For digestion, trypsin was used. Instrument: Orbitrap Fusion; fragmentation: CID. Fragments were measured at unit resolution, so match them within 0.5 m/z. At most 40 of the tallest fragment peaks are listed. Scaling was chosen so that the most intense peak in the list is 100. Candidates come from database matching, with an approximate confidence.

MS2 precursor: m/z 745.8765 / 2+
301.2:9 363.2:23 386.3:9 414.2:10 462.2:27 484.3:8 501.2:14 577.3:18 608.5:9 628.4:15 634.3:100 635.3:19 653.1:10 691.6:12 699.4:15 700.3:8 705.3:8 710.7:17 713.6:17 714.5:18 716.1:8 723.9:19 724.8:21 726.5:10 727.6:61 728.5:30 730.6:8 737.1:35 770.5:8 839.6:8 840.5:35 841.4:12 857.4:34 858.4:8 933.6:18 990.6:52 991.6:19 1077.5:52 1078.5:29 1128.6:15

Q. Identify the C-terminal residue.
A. R, arginine.

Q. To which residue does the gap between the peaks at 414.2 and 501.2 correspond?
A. The peaks are 87.0 apart, matching serine (S) with residue mass 87.0.

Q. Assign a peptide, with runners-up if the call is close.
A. ADNLSGWLGDVSTR
Posterior probability: 99%

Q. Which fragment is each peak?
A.
b3 301.2
y3 363.2
a4 386.3
b4 414.2
y4 462.2
b5-17 484.3
b5 501.2
y5 577.3
y6 634.3
y6 M+1 635.3
y12^2+ 653.1
precursor-18^2+ 737.1
b8-18 839.6
b8 857.4
b8 M+1 858.4
y8 933.6
y9 990.6
y9 M+1 991.6
y10 1077.5
y10 M+1 1078.5
b11 1128.6

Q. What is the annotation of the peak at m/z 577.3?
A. The signal at m/z 577.3 is annotated y5: the last 5 residues (DVSTR), charge 1+.

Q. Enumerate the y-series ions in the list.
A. y3, y4, y5, y6, y8, y9, y10 and y12.

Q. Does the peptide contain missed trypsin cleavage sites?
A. None were missed.